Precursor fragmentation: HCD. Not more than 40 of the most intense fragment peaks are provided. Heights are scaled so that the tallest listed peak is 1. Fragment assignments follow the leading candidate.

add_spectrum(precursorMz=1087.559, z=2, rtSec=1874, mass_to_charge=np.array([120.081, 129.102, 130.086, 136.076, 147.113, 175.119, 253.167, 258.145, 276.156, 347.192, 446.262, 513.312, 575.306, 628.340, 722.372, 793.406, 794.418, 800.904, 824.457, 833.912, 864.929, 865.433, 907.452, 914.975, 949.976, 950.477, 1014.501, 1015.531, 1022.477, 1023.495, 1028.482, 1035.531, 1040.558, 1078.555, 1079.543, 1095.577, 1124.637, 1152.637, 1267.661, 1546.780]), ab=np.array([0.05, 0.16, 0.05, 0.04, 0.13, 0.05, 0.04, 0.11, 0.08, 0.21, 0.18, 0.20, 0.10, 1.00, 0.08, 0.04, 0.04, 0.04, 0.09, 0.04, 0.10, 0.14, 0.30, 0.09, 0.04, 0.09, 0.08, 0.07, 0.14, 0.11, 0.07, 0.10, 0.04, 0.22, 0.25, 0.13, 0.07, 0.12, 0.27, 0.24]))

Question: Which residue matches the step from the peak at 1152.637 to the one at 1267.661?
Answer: The spacing of 115.024 matches asparagine (N) with deamidation, whose residue mass is 115.027.

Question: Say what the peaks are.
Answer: 147.11 = y1, 276.16 = y2, 347.19 = y3, 446.26 = y4, 575.31 = y5, 722.37 = y6, 793.41 = y7, 907.45 = y8, 1022.48 = y9, 1546.78 = y14, 513.31 = b4, 628.34 = b5, 824.46 = b7, 1152.64 = b10, 1267.66 = b11, 864.93 = b15 2+, 949.98 = b17 2+, 1014.50 = b18 2+, 129.10 = y1-H2O, 130.09 = y1-NH3, 258.15 = y2-H2O, 253.17 = b2-NH3, 1124.64 = a10, 1078.56 = precursor-H2O 2+, 120.08 = immonium F, 865.43 = b15 2+ 13C, 950.48 = b17 2+ 13C

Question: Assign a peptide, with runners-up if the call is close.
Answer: LRKDDPVTNLN[Deamidated]NAFEVAEK (confident)

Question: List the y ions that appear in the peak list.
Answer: y1, y2, y3, y4, y5, y6, y7, y8, y9 and y14.

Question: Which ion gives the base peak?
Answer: Peak at m/z 628.340, assigned b5: the first 5 residues (LRKDD), charge 1+.

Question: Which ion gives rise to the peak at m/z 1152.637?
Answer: m/z 1152.637 is due to b10, that is, the first 10 residues (LRKDDPVTNL), charge 1+.